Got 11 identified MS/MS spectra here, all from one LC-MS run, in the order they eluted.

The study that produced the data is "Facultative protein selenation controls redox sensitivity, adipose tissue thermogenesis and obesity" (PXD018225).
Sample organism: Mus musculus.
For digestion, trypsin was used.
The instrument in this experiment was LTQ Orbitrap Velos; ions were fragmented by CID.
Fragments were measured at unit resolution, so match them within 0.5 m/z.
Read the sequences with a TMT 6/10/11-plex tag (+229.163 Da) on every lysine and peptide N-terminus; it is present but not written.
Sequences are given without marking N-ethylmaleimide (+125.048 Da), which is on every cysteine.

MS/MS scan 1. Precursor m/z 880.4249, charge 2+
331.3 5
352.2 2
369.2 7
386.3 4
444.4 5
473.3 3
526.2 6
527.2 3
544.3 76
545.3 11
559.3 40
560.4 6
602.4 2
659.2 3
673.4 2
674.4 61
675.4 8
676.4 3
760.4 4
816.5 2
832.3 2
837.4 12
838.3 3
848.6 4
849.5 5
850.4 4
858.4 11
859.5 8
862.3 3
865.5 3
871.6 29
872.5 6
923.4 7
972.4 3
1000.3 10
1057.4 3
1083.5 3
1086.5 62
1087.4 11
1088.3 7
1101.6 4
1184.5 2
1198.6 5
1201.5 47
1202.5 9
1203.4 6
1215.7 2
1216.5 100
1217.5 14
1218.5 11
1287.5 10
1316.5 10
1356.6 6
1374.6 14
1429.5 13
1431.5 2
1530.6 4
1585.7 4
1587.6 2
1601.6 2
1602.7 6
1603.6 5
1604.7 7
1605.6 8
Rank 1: TLDDYYTDASPNR (high, 99%)
Modified residues: only the fixed ones
Protein: Phospholipase ABHD3 (Abhd3, Q91ZH7)
Species: Mus musculus
Observed mass: 1758.835 Da
Fragment ions: y(4)+ (473.3), y(5)+ (544.3), y(6)+ (659.2), y(7)+ (760.4), y(8)+ (923.4), y(9)+ (1086.5), y(10)+ (1201.5), y(11)+ (1316.5), y(12)+ (1429.5), b(1)+ (331.3), b(2)+ (444.4), b(3)+ (559.3), b(4)+ (674.4), b(5)+ (837.4), b(6)+ (1000.3), b(7)+ (1101.6), b(8)+ (1216.5), b(9)+ (1287.5), b(10)+ (1374.6), b(12)+ (1585.7), y(3)-NH3+ (369.2), y(5)-H2O+ (526.2), y(10)-NH3+ (1184.5), b(7)-H2O+ (1083.5), b(8)-H2O+ (1198.6), b(10)-H2O+ (1356.6), a(6)+ (972.4), p-H2O++ (871.6), y(5)+ isotope (545.3), b(3)+ isotope (560.4), b(4)+ isotope (675.4), b(5)+ isotope (838.3), y(9)+ isotope (1087.4), y(10)+ isotope (1202.5), b(8)+ isotope (1217.5)

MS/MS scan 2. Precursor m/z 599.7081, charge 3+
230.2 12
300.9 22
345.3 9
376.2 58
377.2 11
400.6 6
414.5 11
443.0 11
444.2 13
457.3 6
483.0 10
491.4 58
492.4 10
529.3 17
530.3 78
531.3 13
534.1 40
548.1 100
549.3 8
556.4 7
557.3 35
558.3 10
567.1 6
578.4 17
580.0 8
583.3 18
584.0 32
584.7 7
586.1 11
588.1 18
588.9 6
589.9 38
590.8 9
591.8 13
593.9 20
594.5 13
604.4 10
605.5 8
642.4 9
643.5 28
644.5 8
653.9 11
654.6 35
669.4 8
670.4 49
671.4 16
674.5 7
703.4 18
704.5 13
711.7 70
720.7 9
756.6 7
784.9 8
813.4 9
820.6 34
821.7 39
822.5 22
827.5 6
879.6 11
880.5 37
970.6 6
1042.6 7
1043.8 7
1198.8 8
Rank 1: VRDVQGPLVLDK (high, 99%)
Modified residues: only the fixed ones
Protein: Complex I intermediate-associated protein 30, mitochondrial (Ndufaf1, Q9CWX2)
Species: Mus musculus
Observed mass: 1796.102 Da
Fragment ions: y(1)+ (376.2), y(3)+ (604.4), y(4)+ (703.4), y(7)+ (970.6), b(3)++ (300.9), b(5)+ (827.5), b(5)++ (414.5), b(6)++ (443.0), b(8)++ (548.1), b(10)++ (653.9), b(11)++ (711.7), b(3)-NH3+ (583.3), y(2)+ or b(7)++ (491.4), p-H2O+++ (593.9), y(1)+ isotope (377.2)

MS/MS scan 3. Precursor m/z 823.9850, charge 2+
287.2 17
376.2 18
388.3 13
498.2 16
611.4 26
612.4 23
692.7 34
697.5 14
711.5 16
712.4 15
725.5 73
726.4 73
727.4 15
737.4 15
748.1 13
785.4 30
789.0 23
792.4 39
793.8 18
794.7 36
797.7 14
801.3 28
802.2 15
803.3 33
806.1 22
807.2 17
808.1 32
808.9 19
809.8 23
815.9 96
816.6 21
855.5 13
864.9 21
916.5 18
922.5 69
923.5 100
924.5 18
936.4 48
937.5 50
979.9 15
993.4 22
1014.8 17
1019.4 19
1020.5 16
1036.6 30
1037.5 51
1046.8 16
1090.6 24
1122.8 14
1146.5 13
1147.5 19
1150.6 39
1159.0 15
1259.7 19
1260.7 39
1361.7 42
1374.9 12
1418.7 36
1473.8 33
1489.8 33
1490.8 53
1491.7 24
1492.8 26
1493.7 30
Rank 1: GPNLNPNPLINVR (high, 99%)
Modified residues: only the fixed ones
Protein: Membralin (Tmem259, Q8CIV2)
Species: Mus musculus
Observed mass: 1645.955 Da
Fragment ions: y(3)+ (388.3), y(6)+ (711.5), y(8)+ (922.5), y(9)+ (1036.6), b(1)+ (287.2), b(3)+ (498.2), b(4)+ (611.4), b(5)+ (725.5), b(7)+ (936.4), b(9)+ (1146.5), b(10)+ (1259.7), a(5)+ (697.5), p-NH3++ (815.9)

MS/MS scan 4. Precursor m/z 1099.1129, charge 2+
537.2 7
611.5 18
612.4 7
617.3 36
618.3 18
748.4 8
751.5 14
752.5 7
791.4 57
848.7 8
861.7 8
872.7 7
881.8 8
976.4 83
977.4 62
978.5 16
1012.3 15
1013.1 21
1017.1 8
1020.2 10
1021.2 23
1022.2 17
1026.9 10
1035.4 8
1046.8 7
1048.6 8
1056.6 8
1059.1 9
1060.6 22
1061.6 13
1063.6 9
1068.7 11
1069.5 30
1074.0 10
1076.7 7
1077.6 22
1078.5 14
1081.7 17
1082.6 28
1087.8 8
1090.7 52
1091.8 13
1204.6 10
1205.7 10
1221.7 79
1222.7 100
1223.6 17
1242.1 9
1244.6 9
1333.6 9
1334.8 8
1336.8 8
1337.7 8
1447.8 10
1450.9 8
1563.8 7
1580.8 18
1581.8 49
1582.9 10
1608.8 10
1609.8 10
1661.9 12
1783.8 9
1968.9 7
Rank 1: NASDMIDKLTLTFNR (high, 99%)
Modified residues: only the fixed ones
Protein: ATP synthase F(1) complex subunit gamma, mitochondrial (Atp5f1c, Q91VR2)
Species: Mus musculus
Observed mass: 2196.211 Da
Fragment ions: y(4)+ (537.2), y(6)+ (751.5), y(8)+ (1221.7), y(8)++ (611.5), y(9)+ (1336.8), y(11)+ (1580.8), y(11)++ (791.4), y(12)++ (848.7), b(4)+ (617.3), b(5)+ (748.4), b(6)+ (861.7), b(7)+ (976.4), b(8)+ (1333.6), b(14)++ (1012.3), y(8)-NH3+ (1204.6), y(11)-NH3+ (1563.8), b(4)+ isotope (618.3), y(6)+ isotope (752.5), b(7)+ isotope (977.4), b(8)+ isotope (1334.8), y(9)+ isotope (1337.7)

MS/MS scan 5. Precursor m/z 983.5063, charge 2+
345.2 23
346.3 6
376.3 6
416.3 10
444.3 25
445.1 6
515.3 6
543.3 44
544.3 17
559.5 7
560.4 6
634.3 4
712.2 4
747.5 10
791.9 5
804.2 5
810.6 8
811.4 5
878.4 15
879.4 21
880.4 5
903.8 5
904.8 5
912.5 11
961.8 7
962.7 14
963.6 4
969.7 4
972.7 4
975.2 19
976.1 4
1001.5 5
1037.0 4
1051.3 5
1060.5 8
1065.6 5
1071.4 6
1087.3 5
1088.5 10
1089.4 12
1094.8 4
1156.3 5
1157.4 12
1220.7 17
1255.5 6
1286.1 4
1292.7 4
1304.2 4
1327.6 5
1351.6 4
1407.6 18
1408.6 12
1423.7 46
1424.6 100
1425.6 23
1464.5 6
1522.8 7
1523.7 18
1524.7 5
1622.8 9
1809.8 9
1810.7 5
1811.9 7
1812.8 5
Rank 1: DVVPAVYDCTLNFR (fairly high, 90%)
Modified residues: only the fixed ones
Protein: 1-acyl-sn-glycerol-3-phosphate acyltransferase delta (Agpat4, Q8K4X7)
Species: Mus musculus
Observed mass: 1964.998 Da
Fragment ions: y(6)+ (878.4), y(9)+ (1255.5), y(11)+ (1423.7), y(11)++ (712.2), y(12)+ (1522.8), b(1)+ (345.2), b(2)+ (444.3), b(3)+ (543.3), b(6)+ (810.6), b(8)+ (1088.5), a(2)+ (416.3), a(3)+ (515.3), b(2)+ isotope (445.1), b(3)+ isotope (544.3)

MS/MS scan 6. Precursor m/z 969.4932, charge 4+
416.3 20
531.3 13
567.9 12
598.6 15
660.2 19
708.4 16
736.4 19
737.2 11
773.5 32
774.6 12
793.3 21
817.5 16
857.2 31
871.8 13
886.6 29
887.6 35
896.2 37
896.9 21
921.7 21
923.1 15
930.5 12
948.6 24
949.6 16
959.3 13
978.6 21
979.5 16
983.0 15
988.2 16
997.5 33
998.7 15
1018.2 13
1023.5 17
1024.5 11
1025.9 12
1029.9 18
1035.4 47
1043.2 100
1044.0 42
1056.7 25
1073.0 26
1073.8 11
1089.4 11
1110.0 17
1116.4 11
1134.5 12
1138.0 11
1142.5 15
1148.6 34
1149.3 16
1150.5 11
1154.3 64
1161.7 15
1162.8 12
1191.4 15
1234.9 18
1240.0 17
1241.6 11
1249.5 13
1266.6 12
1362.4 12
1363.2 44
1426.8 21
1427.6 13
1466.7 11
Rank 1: SYIDRDSEYLLQENEPNLSLDQHLLEDLQR (high, 99%)
Modified residues: only the fixed ones
Protein: ATP-dependent DNA/RNA helicase DHX36 (Dhx36, Q8VHK9)
Species: Mus musculus
Observed mass: 3873.944 Da
Fragment ions: y(3)+ (416.3), y(4)+ (531.3), y(5)+ (660.2), y(6)+ (773.5), y(7)+ (886.6), y(8)+ (1023.5), y(10)+ (1266.6), y(12)+ (1466.7), y(15)++ (896.2), y(26)+++ (1056.7), b(4)+ (708.4), b(8)++ (598.6), b(10)++ (736.4), b(12)++ (857.2), b(13)++ (921.7), b(14)++ (978.6), b(15)++ (1043.2), b(17)++ (1148.6), b(22)++ (1426.8), b(23)+++ (997.5), b(27)+++ (1154.3), y(6)+ isotope (774.6), y(8)+ isotope (1024.5)

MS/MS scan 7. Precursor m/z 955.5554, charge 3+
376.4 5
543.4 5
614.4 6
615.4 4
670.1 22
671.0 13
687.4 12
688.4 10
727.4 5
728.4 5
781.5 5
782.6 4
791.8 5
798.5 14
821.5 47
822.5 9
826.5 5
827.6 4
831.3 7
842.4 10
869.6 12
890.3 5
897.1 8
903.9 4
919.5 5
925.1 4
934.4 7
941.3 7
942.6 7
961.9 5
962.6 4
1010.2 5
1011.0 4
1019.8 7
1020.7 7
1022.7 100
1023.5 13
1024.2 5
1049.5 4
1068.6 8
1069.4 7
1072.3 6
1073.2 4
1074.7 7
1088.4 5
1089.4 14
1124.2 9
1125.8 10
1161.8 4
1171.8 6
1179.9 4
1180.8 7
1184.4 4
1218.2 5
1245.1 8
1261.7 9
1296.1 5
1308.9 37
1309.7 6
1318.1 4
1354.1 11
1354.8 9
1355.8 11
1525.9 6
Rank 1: LYSLDPEQKEMLIEVIEK (high, 98%)
Modified residues: only the fixed ones
Protein: AP-3 complex subunit beta-1 (Ap3b1, Q9Z1T1)
Species: Mus musculus
Observed mass: 2863.644 Da
Fragment ions: y(1)+ (376.4), y(13)++ (1022.7), y(17)++ (1261.7), b(5)+ (821.5), b(11)++ (897.1), b(13)++ (1010.2), b(14)++ (1074.7), b(15)++ (1124.2), b(17)++ (1245.1), y(6)-NH3+ (942.6), b(5)+ isotope (822.5)

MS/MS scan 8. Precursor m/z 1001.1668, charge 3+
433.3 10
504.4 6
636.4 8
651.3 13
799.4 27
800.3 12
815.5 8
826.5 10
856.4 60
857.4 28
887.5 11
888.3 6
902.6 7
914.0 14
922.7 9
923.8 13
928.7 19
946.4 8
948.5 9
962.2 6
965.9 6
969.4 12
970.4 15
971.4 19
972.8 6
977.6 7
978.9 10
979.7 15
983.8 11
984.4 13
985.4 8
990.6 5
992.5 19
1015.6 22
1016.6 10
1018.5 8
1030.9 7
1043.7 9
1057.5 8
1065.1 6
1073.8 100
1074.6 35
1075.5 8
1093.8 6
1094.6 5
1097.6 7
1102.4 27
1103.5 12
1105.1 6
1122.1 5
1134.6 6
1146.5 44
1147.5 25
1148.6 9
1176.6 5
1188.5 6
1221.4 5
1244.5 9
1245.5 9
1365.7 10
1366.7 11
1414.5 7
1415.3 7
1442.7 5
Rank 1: ITGTNAEVMPAQWEFQIGPCEGIR (fairly high, 90%)
Modified residues: only the fixed ones
Protein: Glutamine synthetase (Glul, P15105)
Species: Mus musculus
Observed mass: 3000.479 Da
Fragment ions: y(6)+ (799.4), y(7)+ (856.4), y(8)+ (969.4), y(9)+ (1097.6), y(10)+ (1244.5), y(15)++ (928.7), y(17)++ (1043.7), b(8)+ (1015.6), b(9)+ (1146.5), b(12)+ (1442.7), b(17)++ (1073.8), b(18)++ (1102.4), y(19)-H2O++ (1134.6), y(6)+ isotope (800.3), y(7)+ isotope (857.4), b(8)+ isotope (1016.6), b(9)+ isotope (1147.5)

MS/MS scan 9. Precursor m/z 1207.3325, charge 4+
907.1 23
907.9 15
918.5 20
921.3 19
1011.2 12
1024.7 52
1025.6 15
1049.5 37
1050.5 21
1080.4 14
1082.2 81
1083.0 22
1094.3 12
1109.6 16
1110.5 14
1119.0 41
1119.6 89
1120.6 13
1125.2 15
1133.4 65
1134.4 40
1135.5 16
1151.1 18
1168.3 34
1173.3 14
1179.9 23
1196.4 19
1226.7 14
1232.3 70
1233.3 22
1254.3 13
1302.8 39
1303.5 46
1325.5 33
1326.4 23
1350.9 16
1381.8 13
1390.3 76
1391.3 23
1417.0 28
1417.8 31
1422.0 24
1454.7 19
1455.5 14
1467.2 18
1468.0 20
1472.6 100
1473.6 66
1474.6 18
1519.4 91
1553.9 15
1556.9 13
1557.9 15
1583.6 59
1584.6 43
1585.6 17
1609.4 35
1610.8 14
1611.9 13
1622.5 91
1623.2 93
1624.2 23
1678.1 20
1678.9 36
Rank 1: NMIENSMFEEEPDVVDLAKEPCLHPLEPDEVEYEPR (high, 99%)
Modified residues: only the fixed ones
Protein: Leucyl-cystinyl aminopeptidase (Lnpep, Q8C129)
Species: Mus musculus
Observed mass: 4825.301 Da
Fragment ions: y(7)+ (921.3), y(9)+ (1133.4), y(12)+ (1472.6), y(21)++ (1417.0), y(22)++ (1467.2), y(25)++ (1622.5), b(6)+ (918.5), b(8)+ (1196.4), b(9)+ (1325.5), b(11)+ (1583.6), b(20)++ (1390.3), b(23)++ (1609.4), b(7)+ or y(24)+++ (1049.5), b(29)+++ or y(19)++ (1302.8), y(9)+ isotope (1134.4), b(9)+ isotope (1326.4), y(12)+ isotope (1473.6), b(11)+ isotope (1584.6)

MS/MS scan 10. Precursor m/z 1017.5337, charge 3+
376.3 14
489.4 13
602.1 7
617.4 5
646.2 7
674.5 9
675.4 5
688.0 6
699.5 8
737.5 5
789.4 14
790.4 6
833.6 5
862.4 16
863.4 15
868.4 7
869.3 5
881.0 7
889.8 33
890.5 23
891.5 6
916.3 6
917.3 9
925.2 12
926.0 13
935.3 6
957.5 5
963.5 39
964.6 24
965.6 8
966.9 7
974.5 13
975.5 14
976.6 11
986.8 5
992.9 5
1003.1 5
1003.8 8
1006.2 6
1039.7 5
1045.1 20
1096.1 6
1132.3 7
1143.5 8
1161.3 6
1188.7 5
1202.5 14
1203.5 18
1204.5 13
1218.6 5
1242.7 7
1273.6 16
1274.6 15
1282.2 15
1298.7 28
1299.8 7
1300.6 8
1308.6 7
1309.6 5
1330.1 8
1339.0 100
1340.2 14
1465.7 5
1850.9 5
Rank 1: ALSVVYTPTFCQLACGQDGQLK (high, 99%)
Modified residues: only the fixed ones
Protein: Ribonucleoprotein PTB-binding 1 (Raver1, Q9CW46)
Species: Mus musculus
Observed mass: 3049.579 Da
Fragment ions: y(1)+ (376.3), y(2)+ (489.4), y(3)+ (617.4), y(4)+ (674.5), y(5)+ (789.4), y(7)+ (974.5), y(8)+ (1202.5), y(9)+ (1273.6), b(5)+ (699.5), b(6)+ (862.4), b(7)+ (963.5), b(10)+ (1308.6), b(13)++ (889.8), b(14)++ (925.2), y(7)-NH3+ (957.5), y(4)+ isotope (675.4), y(5)+ isotope (790.4), b(7)+ isotope (964.6), y(9)+ isotope (1274.6), b(10)+ isotope (1309.6)

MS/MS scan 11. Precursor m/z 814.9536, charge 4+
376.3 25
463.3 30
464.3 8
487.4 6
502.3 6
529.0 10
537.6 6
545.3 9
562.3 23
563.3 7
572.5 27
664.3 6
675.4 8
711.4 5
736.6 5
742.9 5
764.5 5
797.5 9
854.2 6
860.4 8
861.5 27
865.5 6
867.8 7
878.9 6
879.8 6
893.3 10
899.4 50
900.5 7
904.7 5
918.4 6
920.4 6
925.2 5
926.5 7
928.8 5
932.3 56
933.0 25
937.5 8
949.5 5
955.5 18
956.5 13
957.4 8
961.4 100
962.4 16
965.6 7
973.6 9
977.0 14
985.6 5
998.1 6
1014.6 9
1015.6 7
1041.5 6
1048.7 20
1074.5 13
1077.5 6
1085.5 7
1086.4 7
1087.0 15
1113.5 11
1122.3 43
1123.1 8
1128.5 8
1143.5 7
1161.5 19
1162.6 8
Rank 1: TLVDMALTSPLQDDSINQAPLEIVSK (high, 99%)
Modified residues: only the fixed ones
Protein: C-Maf-inducing protein (Cmip, Q9D486)
Species: Mus musculus
Observed mass: 3255.785 Da
Fragment ions: y(1)+ (376.3), y(2)+ (463.3), y(3)+ (562.3), y(4)+ (675.4), y(7)+ (1014.6), y(12)++ (764.5), y(17)++ (1048.7), b(6)+ (860.4), b(7)+ (973.6), b(8)+ (1074.5), b(14)++ (865.5), b(16)++ (965.6), b(18)++ (1087.0), b(19)++ (1122.3), y(3)-NH3+ (545.3), b(7)-H2O+ (955.5), b(18)-H2O++ (1077.5), b(19)-H2O++ or b(19)-NH3++ (1113.5), b(9)+ or b(20)-H2O++ (1161.5), y(2)+ isotope (464.3), y(3)+ isotope (563.3), b(7)-H2O+ isotope (956.5), y(7)+ isotope (1015.6)